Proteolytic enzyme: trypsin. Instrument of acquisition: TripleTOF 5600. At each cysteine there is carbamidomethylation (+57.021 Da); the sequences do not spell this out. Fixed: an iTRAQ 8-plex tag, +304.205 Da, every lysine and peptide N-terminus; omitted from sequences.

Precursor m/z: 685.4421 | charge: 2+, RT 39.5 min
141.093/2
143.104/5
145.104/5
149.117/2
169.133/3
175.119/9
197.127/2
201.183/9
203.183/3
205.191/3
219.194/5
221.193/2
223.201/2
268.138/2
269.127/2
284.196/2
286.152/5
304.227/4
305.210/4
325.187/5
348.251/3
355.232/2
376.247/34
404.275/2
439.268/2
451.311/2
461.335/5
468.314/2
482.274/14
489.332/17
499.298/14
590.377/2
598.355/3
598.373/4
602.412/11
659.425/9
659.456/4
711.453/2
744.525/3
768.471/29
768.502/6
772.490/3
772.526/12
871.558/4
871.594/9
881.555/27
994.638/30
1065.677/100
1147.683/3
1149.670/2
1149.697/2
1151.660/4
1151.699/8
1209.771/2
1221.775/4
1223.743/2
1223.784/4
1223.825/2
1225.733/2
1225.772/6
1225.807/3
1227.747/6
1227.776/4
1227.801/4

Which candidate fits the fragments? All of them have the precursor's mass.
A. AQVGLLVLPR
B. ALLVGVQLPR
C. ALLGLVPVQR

Final answer: C, ALLGLVPVQR.

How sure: confident
Annotated peaks: 376.247 = b1; 994.638 = y9; 768.471 = y7; 881.555 = y8; 489.332 = b2; 482.274 = y4-NH3; 499.298 = y4; 772.526 = b5; 602.412 = b3; 175.119 = y1; 871.594 = b6; 286.152 = y2-NH3; 461.335 = a2; 325.187 = int(PVQ); 305.210 = tag ion; 598.373 = y5; 348.251 = a1; 744.525 = a5; 169.133 = int(VP-CO); 711.453 = y6; 284.196 = int(LLG); 197.127 = int(VP)